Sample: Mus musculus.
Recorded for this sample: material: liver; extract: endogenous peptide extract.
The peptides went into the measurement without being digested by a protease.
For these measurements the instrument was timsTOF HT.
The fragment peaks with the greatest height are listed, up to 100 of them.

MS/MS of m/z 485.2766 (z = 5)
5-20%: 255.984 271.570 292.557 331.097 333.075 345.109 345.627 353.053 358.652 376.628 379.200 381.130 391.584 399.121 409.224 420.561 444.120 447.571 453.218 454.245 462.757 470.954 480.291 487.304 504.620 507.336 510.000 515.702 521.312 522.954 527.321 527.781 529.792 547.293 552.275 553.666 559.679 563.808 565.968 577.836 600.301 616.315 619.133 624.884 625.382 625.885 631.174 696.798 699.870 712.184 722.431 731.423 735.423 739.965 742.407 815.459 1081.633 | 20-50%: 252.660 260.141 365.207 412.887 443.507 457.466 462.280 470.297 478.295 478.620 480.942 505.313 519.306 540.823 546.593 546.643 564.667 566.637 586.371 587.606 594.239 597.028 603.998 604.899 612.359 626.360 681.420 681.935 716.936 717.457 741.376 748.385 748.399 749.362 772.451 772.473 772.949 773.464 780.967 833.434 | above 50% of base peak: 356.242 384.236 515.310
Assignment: RNLYSDLQALGSKVKAQKKKM[+15.9949]
Assignment confidence: 90%
Close rivals: nothing close
Elemental formula: C105H184N32O31S
Calculated monoisotopic mass: 2421.3526 Da
Error: -2.5 ppm
Backbone bonds with an ion: 9 of 20
Source protein: All-trans-retinol 13,14-reductase (Retsat, Q64FW2)
Taxon: Mus musculus
Identified fragments: 356.242 [a3] | 384.236 [b3] | 478.295 [y13³⁺] | 480.291 [y8-NH3²⁺] | 519.306 [a4] | 547.293 [b4] | 597.028 [y16³⁺] | 616.315 [b11²⁺] | 624.884 [y11²⁺] | 625.382 [y11²⁺+i] | 625.885 [y11²⁺+2i] | 681.420 [y12²⁺] | 716.936 [y13²⁺] | 749.362 [b6] | 772.451 [y14-NH3²⁺] | 772.949 [y14-NH3²⁺+i] | 780.967 [y14²⁺]